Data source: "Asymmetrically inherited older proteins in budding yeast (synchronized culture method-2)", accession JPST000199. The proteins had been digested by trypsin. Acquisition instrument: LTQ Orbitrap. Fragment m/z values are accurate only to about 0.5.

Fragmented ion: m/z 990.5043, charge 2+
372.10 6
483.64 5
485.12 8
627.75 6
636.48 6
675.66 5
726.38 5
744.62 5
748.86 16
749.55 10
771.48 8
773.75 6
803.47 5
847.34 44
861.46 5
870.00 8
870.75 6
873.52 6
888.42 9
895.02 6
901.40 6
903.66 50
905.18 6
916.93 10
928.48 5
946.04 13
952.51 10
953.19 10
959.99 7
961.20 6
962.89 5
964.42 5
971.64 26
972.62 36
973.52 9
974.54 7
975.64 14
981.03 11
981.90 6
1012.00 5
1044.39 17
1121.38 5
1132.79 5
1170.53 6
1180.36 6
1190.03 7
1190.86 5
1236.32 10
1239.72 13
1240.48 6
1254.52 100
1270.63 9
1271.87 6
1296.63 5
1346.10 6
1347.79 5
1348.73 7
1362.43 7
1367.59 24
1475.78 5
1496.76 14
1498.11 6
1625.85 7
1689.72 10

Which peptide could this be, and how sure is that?
IQIEEIPISWHEVDGSK
Assignment confidence: confident, 99%
Other contenders: n/a

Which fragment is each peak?
- 627.75: y11++
- 726.38: b6
- 748.86: y13++
- 870.00: y15++
- 1044.39: y9
- 1254.52: y11
- 1367.59: y12
- 1475.78: b12
- 1496.76: y13
- 1625.85: y14
- 1689.72: b14

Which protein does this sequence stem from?
Dolichyl-phosphate beta-glucosyltransferase (ALG5, P40350), residues 286 to 302.

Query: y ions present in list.
y9, y11, y12, y13, y14 and y15.

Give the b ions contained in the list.
b6, b12 and b14.